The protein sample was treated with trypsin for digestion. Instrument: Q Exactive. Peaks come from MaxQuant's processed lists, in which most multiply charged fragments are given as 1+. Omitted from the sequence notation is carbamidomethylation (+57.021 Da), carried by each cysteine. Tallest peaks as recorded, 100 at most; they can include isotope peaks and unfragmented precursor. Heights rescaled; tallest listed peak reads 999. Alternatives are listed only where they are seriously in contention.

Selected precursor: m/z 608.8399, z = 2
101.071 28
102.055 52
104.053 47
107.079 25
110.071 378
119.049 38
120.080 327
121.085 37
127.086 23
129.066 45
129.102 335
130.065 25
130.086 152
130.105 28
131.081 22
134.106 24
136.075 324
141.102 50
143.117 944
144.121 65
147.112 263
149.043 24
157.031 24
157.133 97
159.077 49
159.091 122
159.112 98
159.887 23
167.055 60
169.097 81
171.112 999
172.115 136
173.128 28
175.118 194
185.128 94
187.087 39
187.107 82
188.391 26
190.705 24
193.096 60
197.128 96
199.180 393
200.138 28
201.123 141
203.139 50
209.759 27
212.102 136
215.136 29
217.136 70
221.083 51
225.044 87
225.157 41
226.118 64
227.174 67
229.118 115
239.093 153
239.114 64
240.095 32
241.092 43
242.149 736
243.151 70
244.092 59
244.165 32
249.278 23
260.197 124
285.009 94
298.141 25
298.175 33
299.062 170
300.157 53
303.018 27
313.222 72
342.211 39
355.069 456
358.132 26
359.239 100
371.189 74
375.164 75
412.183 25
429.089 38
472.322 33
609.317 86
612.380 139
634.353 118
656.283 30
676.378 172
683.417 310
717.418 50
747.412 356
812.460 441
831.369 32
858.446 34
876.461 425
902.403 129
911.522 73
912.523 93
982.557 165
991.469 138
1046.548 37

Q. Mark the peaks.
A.
mz,ion
175.118,y1 +R
359.239,y3 +AL
472.322,y4 +I
676.378,y6 +GM[Oxidation]
747.412,y7 +A
876.461,y8 +E
171.112,b2 +AV
242.149,b3 +A
342.211,y3-NH3
612.380,y6-CH4SO
683.417,y7-CH4SO
812.460,y8-CH4SO
911.522,y9-CH4SO
143.117,a2
371.189,AVEA internal
102.055,imm E
104.053,imm M
144.121,a2 isotope
172.115,b2 isotope
243.151,b3 isotope

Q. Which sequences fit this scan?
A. AVAVEAGM[Oxidation]IALR (very high)

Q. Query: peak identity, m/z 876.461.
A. m/z 876.461 corresponds to y8, i.e. the last 8 residues (EAGMIALR), charge 1+.

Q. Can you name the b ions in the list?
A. b2 and b3.

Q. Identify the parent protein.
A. 26S proteasome regulatory subunit 6A (DASC09_052740, A0AAV5QTW8, Saccharomycopsis crataegensis), residues 403 to 414.